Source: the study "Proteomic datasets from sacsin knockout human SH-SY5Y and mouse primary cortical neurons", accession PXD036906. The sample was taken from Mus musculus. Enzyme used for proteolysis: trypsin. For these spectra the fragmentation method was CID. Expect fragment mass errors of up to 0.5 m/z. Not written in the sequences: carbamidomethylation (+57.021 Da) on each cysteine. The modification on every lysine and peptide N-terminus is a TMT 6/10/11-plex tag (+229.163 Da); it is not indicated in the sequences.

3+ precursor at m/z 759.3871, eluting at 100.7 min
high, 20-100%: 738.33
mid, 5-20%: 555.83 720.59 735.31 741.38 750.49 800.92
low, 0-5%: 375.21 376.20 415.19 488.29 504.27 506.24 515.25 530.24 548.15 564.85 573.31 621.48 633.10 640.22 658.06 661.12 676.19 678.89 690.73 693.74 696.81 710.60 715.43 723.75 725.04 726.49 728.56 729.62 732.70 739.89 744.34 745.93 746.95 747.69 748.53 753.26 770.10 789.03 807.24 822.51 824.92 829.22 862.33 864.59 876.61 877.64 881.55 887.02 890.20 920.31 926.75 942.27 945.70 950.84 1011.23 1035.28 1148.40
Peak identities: [(548.15, "y4"), (676.19, "y5"), (807.24, "y6"), (1035.28, "y8"), (661.12, "b4"), (621.48, "b10++"), (678.89, "b11++"), (735.31, "b12++"), (800.92, "b13++"), (741.38, "b5-NH3"), (555.83, "b9-H2O++"), (726.49, "b12-H2O++")]
Proposed peptide: QTAMPAISVLDLMQDEER
How sure: high
Modifications: only the fixed ones
Monoisotopic mass: 2275.1391 Da
Intensity explained: 21%
Organism: Mus musculus
Measured neutral mass: 2275.139 Da
Residues whose order the peaks leave open: Q1-M4, P5-L10, D15-R18